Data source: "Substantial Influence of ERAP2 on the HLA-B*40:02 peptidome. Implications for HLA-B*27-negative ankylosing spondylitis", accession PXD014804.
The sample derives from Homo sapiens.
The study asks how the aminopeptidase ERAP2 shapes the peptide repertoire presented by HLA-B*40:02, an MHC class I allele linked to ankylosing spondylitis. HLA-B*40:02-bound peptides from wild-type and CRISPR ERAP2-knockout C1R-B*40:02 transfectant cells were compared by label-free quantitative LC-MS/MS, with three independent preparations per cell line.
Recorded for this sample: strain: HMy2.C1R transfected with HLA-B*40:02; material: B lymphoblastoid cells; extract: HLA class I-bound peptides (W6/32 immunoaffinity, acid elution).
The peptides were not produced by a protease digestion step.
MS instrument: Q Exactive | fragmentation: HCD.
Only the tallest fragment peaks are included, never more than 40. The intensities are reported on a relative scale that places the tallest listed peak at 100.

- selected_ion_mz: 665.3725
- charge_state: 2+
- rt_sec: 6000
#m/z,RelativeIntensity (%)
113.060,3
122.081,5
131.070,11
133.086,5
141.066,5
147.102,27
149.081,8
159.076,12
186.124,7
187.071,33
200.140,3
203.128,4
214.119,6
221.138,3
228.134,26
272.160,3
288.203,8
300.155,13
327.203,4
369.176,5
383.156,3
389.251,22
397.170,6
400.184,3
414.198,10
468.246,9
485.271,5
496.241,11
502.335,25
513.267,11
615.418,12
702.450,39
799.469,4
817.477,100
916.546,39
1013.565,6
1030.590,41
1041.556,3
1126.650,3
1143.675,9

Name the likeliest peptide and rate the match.
GELNVDSLITRL (99%)

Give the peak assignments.
- a2+, 159.076
- int(NV-CO), 186.124
- b2+, 187.071
- int(LN-CO), 200.140
- int(NV), 214.119
- int(LN), 228.134
- a3+, 272.160
- y2+, 288.203
- b3+, 300.155
- int(LNV), 327.203
- y3+, 389.251
- b4-NH3+, 397.170
- b4+, 414.198
- a5+, 485.271
- b5-NH3+, 496.241
- y4+, 502.335
- b5+, 513.267
- y5+, 615.418
- y6+, 702.450
- y7-H2O+, 799.469
- y7+, 817.477
- y8+, 916.546
- y9-NH3+, 1013.565
- y9+, 1030.590
- y10-NH3+, 1126.650
- y10+, 1143.675